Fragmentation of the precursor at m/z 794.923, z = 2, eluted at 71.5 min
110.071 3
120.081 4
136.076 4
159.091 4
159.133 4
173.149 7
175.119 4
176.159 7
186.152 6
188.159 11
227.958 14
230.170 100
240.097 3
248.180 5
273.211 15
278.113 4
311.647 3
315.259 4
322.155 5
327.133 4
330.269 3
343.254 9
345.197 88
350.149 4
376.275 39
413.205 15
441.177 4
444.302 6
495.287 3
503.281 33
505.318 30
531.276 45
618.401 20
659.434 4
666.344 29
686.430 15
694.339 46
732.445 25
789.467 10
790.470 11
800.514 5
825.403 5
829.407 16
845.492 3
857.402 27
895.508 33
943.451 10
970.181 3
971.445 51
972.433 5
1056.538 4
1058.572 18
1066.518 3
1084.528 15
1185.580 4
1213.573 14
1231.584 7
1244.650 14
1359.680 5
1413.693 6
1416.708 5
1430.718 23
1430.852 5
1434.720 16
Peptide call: (+229.16)-DWYYNIEK(+229.16) (99%)
Modified residues: a TMT 6/10/11-plex tag on the N-terminus and a TMT 6/10/11-plex tag on K8; Explained intensity: 73%; Bond coverage: 7 of 7; Observed mass: 1587.831 Da; Order taken from the database: none
Fragment matches: y1 +K(+229.16) at 376.275 | y2 +E at 505.318 | y3 +I at 618.401 | y4 +N at 732.445 | y5 +Y at 895.508 | y6 +Y at 1058.572 | y7 +W at 1244.650 | b1 +(+229.16)-D at 345.197 | b2 +W at 531.276 | b3 +Y at 694.339 | b4 +Y at 857.402 | b5 +N at 971.445 | b6 +I at 1084.528 | b7 +E at 1213.573 | b6-H2O at 1066.518 | a2 at 503.281 | a3 at 666.344 | a4 at 829.407 | a5 at 943.451 | a6 at 1056.538 | a7 at 1185.580 | internal YN at 278.113 | internal WY-CO at 322.155 | internal YY at 327.133 | internal WY at 350.149 | internal YYN at 441.177 | imm Y at 136.076 | imm W at 159.091 | intact tag at 230.170

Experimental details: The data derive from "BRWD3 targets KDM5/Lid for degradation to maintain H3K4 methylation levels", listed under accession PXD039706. Organism(s): Drosophila melanogaster. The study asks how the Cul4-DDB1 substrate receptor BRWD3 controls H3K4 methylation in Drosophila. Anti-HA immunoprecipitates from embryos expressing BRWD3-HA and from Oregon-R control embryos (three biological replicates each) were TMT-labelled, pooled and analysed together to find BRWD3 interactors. Experimental condition: material: embryos; time: 18-24 h after egg laying; extract: anti-HA immunoprecipitation; mixed conditions: BRWD3-HA IP and Oregon-R control IP, 3 replicates each. Proteins were cut into peptides with trypsin. Acquisition: HCD on Orbitrap Fusion.